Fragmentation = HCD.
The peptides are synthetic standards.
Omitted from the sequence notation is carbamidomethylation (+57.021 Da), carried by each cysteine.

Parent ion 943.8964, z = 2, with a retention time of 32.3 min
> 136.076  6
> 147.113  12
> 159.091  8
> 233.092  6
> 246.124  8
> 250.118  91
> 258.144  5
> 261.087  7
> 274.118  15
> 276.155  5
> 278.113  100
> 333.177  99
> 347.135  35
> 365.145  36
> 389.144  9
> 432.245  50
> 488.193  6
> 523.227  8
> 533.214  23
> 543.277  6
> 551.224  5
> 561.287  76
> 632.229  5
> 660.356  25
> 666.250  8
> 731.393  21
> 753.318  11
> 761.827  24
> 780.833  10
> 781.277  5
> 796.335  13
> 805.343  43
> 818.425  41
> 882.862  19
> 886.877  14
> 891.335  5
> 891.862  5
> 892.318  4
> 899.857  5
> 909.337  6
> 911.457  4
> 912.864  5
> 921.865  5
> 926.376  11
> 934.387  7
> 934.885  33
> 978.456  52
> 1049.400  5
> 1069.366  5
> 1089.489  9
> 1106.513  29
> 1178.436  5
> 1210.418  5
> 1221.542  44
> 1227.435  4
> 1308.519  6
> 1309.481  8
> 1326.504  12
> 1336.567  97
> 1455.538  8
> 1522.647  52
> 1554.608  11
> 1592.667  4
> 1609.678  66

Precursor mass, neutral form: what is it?
1885.778 Da = 2 × (m/z − 1.00728).

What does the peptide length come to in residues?
It has 16 residues.

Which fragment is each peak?
147.113 y1 +K, 276.155 y2 +E, 333.177 y3 +G, 432.245 y4 +V, 561.287 y5 +E, 660.356 y6 +V, 731.393 y7 +A, 818.425 y8 +S, 978.456 y9 +C, 1106.513 y10 +Q, 1221.542 y11 +D, 1336.567 y12 +D, 1522.647 y13 +W, 761.827 y13++, 1609.678 y14 +S, 805.343 y14++, 886.877 y15++ +Y, 278.113 b2 +NY, 365.145 b3 +S, 551.224 b4 +W, 666.250 b5 +D, 781.277 b6 +D, 909.337 b7 +Q, 1069.366 b8 +C, 1227.435 b10 +SA, 1326.504 b11 +V, 1455.538 b12 +E, 1554.608 b13 +V, 258.144 y2-H2O, 543.277 y5-H2O, 1089.489 y10-NH3, 753.318 y13-NH3++, 796.335 y14-H2O++, 261.087 b2-NH3, 347.135 b3-H2O, 533.214 b4-H2O, 892.318 b7-NH3, 1210.418 b10-NH3, 1309.481 b11-NH3, 250.118 a2, 523.227 a4, 934.885 precursor-H2O++, 246.124 SW-CO internal, 274.118 SW internal, 389.144 SWD internal, 136.076 Imm-Y, 159.091 Imm-W

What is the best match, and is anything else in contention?
  NYSWDDQCSAVEVGEK | 0.99

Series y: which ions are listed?
y1, y2, y3, y4, y5, y6, y7, y8, y9, y10, y11, y12, y13, y14 and y15.

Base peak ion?
The signal at m/z 278.113 corresponds to b2, namely the first 2 residues (NY), charge 1+.

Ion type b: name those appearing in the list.
b2, b3, b4, b5, b6, b7, b8, b10, b11, b12 and b13.